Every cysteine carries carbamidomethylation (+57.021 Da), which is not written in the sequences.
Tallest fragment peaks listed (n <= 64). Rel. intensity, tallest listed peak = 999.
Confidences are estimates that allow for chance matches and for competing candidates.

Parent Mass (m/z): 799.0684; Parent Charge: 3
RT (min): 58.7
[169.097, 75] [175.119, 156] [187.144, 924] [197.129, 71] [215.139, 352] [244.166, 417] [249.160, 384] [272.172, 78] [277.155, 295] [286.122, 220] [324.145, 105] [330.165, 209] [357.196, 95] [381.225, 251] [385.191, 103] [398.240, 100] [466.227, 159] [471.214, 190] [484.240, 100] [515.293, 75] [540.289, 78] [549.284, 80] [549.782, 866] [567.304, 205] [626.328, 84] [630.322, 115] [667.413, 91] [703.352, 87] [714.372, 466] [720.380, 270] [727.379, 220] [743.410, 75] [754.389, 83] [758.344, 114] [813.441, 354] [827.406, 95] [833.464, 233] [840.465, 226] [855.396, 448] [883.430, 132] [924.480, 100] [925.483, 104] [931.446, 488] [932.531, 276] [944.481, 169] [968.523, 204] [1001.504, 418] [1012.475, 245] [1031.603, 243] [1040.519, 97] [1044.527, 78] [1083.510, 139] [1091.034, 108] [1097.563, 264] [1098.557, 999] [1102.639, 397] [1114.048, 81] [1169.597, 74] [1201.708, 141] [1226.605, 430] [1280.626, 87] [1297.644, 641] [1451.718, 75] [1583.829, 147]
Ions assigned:
* 244.166 = y2 +PK
* 381.225 = y3 +H
* 567.304 = y4 +W
* 714.372 = y5 +F
* 813.441 = y6 +V
* 944.481 = y7 +M
* 1001.504 = y8 +G
* 1098.557 = y9 +P
* 549.782 = y9²⁺
* 1169.597 = y10 +A
* 1091.034 = y18²⁺
* 215.139 = b2 +TL
* 330.165 = b3 +D
* 727.379 = b6 +LFH
* 840.465 = b7 +L
* 968.523 = b8 +Q
* 1097.563 = b9 +E
* 549.284 = b9²⁺
* 1226.605 = b10 +E
* 1297.644 = b11 +A
* 1451.718 = b13 +PG
* 197.129 = b2-H2O
* 1280.626 = b11-NH3
* 187.144 = a2
* 169.097 = internal-AP
* 286.122 = internal-PGM
* 324.145 = internal-WH
* 385.191 = internal-PGMV
* 471.214 = internal-FWH
Interpretation: TLDLFHLQEEAPGMVFWHPK
Confidence: near certain, 99%
PTMs: none; Monoisotopic mass: 2394.1831 Da; Error: +0.1 ppm; Matched intensity: 60%; Bonds covered: 15 of 19; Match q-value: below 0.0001; Observed mass: 2394.183 Da; Order not shown by the fragments: T1-L2, L4-H6, P19-K20
Probable second peptide in the scan: LGVQVAVVIGGGNIFR, charge 2, m/z 799.97; its peaks: y1 175.119, b4 398.240, b7 667.413, y7 720.380, y8 833.464, y9 932.531, y10 1031.603, y11 1102.639, y12 1201.708

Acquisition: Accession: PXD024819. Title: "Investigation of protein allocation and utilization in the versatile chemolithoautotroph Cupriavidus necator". Origin (species): Cupriavidus necator H16. Sample conditions: strain: H16 (DSM 428); genome: GCA_000009285.2; material: whole cells; setting: chemostat steady state; medium: minimal medium, ammonium limitation (fructose carbon source); dilution rate: 0.20 per hour. The digest was prepared with trypsin. Spectra from Q Exactive HF, fragmentation method HCD.